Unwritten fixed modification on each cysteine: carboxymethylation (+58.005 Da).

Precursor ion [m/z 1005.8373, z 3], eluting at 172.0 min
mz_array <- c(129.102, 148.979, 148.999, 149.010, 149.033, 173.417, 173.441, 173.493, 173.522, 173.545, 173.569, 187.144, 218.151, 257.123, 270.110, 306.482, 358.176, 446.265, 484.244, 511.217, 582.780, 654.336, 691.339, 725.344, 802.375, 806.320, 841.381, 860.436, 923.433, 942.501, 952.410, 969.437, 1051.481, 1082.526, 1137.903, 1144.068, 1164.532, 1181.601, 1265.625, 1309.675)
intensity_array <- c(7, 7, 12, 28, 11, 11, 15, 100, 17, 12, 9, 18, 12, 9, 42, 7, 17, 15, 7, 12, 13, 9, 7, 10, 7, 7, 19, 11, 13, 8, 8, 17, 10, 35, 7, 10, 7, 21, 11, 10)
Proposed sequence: TLPGDPGSPTDVQLVTQQVIQCAYDIAK, probability 90%
Mods: only the fixed ones | Theoretical neutral mass: 3014.4907 Da | Error: -0.2 ppm | Protein: ARF GTPase-activating protein GIT2 (GIT2, Q14161) | Measured neutral mass: 3014.490 Da | Order taken from the database: T1-D5, P6-S8, P9-Q13, L14-Q17, C22-Y24, D25-I26, A27-K28
Annotated peaks:
218.15  y2
446.27  y4
841.38  y7
969.44  y8
1082.53  y9
1181.60  y10
1309.68  y11
484.24  b5
725.34  b8
1265.63  b13
129.10  y1-H2O
952.41  y8-NH3
582.78  y10-NH3++
187.14  a2
270.11  int. PGD
358.18  int. TQQ
511.22  int. PGDPGS

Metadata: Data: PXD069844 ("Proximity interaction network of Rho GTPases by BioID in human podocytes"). The sample was prepared from Homo sapiens. Sample details: material: immortalized podocytes, streptavidin pulldown; treatment: BioID bait Cdc42; genotype: wild type. Proteins were proteolysed with trypsin. The data come from Orbitrap Fusion.